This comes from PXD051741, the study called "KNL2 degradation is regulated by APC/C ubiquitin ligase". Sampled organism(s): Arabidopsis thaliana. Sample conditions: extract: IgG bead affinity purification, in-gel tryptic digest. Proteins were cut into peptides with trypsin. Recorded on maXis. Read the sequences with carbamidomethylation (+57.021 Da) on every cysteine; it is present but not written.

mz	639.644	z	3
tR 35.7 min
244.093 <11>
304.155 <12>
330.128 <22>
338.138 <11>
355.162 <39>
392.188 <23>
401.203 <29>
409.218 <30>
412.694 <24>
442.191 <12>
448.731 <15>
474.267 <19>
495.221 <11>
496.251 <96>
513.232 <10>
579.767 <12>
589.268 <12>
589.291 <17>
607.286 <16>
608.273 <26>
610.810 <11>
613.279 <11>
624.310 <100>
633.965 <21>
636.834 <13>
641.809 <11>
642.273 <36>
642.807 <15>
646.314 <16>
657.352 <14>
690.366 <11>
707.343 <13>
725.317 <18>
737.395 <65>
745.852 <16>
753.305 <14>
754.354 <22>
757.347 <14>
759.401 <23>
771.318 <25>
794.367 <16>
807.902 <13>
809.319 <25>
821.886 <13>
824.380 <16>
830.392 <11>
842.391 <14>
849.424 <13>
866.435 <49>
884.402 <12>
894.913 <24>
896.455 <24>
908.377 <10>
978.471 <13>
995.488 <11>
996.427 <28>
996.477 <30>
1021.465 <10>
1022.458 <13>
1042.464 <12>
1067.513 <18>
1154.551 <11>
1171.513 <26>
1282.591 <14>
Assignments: 646.31 is y5+; 759.40 is y6+ +L; 896.46 is y7+ +H; 448.73 is y7++; 894.91 is y15++; 809.32 is b7+; 908.38 is b8+ +V; 1021.47 is b9+ +L; 579.77 is b10++ +H; 757.35 is b13++ +LQN; 821.89 is b14++ +E; 633.97 is prec-NH3+++
Putative peptide: KDDMDGFVLHLQNEQK [0.99]
Modified residues: none
Elemental formula: C82H129N23O28S
Monoisotopic mass: 1915.9098 Da
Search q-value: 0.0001
Measured neutral mass: 1915.910 Da
Stretches of unproven order: D2-F7, Q12-N13, Q15-K16